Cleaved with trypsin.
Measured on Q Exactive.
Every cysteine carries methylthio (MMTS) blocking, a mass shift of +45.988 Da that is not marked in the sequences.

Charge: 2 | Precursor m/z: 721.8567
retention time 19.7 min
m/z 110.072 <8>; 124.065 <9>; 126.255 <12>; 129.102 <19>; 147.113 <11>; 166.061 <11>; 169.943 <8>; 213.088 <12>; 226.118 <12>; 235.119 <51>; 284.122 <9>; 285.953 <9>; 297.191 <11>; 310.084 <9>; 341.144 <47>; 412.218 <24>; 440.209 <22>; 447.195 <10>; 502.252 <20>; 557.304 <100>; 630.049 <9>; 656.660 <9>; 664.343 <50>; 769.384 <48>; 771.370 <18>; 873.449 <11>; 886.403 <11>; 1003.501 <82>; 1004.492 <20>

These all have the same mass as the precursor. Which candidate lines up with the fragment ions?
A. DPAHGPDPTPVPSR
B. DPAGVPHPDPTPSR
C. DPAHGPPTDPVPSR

Option B.

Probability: 99%
Peaks accounted for: y(5)+ = 557.304; y(7)+ = 769.384; y(9)+ = 1003.501; y(9)++ = 502.252; y(13)++ = 664.343; b(2)+ = 213.088; b(3)+ = 284.122; b(4)+ = 341.144; b(5)+ = 440.209; b(8)+ = 771.370; b(9)+ = 886.403; a(5)+ = 412.218; int PAG = 226.118; int PH = 235.119; int PHPD = 447.195; Imm-H = 110.072